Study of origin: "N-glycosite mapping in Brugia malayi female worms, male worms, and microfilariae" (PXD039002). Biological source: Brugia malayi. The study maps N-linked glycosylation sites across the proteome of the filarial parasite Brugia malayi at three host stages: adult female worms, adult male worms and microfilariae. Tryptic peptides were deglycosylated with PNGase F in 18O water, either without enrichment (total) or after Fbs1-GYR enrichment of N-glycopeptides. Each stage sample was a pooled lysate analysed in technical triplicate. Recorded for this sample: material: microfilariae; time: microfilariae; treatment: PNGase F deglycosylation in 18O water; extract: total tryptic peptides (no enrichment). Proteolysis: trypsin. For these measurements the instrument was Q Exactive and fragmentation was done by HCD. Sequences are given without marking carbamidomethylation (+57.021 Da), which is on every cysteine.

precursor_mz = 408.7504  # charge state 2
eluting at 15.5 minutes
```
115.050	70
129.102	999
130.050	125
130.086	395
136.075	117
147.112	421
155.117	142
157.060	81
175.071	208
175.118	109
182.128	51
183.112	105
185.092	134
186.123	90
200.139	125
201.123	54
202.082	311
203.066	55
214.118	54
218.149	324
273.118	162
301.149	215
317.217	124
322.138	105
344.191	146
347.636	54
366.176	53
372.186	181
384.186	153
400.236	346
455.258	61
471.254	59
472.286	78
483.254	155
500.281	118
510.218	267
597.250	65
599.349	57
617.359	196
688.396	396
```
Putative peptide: KASNVVAK
Certainty: firm, 99%
Other possibilities: none in contention
PTMs: none
Calculated mass: 815.4865 Da
Precursor mass error: -0.3 ppm
Explained intensity: 73%
Bonds covered: 5 of 7
Protein: Macrophage migration inhibitory factor homolog (Bm1_28435, P91850)
Residues: 22-29
Organism: Brugia malayi
Order taken from the database: S3-V5
Assignments: 147.112 [y1] | 218.149 [y2] | 317.217 [y3] | 617.359 [y6] | 688.396 [y7] | 200.139 [b2] | 500.281 [b5] | 599.349 [b6] | 129.102 [y1-H2O] | 130.086 [y1-NH3] | 201.123 [y2-NH3] | 182.128 [b2-H2O] | 183.112 [b2-NH3] | 384.186 [b4-NH3] | 483.254 [b5-NH3] | 472.286 [a5] | 400.236 [prec-NH3++] | 186.123 [NV-CO internal] | 202.082 [SN internal] | 214.118 [NV internal] | 273.118 [ASN internal] | 301.149 [SNV internal] | 372.186 [ASNV internal]